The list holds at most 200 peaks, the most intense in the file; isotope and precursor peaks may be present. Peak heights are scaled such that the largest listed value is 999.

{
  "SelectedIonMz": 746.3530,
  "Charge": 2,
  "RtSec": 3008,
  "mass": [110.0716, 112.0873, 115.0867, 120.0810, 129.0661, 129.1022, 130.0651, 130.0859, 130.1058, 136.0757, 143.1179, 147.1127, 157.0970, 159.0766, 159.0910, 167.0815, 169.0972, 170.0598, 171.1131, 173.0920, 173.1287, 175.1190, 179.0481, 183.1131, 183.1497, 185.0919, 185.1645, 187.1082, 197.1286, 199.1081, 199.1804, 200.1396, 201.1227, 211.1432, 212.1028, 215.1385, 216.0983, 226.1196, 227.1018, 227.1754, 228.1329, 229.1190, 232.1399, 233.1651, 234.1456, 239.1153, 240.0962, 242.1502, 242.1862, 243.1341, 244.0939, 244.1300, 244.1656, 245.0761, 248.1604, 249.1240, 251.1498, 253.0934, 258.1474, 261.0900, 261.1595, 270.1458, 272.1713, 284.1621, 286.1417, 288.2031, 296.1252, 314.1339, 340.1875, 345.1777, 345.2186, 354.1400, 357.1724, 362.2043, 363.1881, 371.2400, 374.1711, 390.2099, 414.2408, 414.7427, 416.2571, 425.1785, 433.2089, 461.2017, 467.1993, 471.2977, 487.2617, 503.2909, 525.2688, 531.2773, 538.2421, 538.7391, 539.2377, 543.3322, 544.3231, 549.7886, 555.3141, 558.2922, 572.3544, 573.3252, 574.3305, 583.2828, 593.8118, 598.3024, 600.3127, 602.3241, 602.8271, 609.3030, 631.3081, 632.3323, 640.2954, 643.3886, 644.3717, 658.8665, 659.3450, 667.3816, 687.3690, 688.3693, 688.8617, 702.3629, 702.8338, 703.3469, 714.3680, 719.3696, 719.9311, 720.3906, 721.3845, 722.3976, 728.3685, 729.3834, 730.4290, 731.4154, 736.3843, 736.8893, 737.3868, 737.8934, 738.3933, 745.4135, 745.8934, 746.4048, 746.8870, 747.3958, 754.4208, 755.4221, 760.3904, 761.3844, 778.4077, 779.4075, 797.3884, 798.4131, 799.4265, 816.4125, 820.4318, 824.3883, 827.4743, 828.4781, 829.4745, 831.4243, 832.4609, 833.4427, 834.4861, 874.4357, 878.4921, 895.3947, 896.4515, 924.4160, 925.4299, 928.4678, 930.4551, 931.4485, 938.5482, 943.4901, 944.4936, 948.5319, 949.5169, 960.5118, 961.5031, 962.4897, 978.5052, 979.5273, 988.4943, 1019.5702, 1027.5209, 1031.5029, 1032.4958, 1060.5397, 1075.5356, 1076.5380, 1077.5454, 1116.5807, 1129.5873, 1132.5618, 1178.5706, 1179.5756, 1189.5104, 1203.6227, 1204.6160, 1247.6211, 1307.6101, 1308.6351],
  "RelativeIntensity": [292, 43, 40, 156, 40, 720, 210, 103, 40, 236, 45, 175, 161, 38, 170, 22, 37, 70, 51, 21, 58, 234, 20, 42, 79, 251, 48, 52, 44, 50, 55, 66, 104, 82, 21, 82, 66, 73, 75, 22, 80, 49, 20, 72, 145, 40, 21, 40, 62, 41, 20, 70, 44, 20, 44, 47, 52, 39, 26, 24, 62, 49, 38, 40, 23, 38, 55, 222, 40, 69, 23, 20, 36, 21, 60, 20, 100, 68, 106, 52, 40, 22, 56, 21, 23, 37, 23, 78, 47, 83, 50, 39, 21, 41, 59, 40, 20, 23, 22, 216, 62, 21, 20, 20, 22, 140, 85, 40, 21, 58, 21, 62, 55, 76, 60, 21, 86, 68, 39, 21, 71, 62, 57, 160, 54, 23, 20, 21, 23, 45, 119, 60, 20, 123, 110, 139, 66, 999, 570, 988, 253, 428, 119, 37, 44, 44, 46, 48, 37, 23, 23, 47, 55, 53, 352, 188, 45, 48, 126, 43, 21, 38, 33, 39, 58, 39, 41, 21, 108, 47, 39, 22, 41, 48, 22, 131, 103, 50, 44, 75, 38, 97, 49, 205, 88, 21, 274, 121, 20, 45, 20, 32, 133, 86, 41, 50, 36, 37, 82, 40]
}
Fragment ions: 120.0810: imm(F), 129.1022: y1-18, 130.0859: y1-17, 130.1058: y1-18 13C, 147.1127: y1, 157.0970: a2, 167.0815: b2-18, 185.0919: b2, 234.1456: y2, 286.1417: a3, 296.1252: b3-18, 314.1339: b3, 340.1875: internal-PLE, 345.1777: y3-18, 363.1881: y3, 374.1711: internal-PEF, 433.2089: a4, 461.2017: b4, 555.3141: y5-18, 573.3252: y5, 574.3305: y5 13C, 687.3690: y6, 688.3693: y6 13C, 702.8338: y12(2+), 816.4125: y7, 930.4551: y8, 1031.5029: y9, 1178.5706: y10, 1179.5756: y10 13C, 1307.6101: y11
Proposed peptides: {"SPEFTNENPLESK": "99%"}
Precursor mass error: +1.7 ppm; Explained intensity: 22%; Order not fixed by the main ion series: P9-L10

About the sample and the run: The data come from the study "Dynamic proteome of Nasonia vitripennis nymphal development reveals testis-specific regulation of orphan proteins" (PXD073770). The sample originates from Nasonia vitripennis. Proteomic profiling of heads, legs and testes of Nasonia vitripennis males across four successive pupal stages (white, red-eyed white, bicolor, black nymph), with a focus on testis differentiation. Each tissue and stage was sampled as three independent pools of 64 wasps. The protein sample was treated with trypsin for digestion. The mass spectrometer was Q Exactive HF.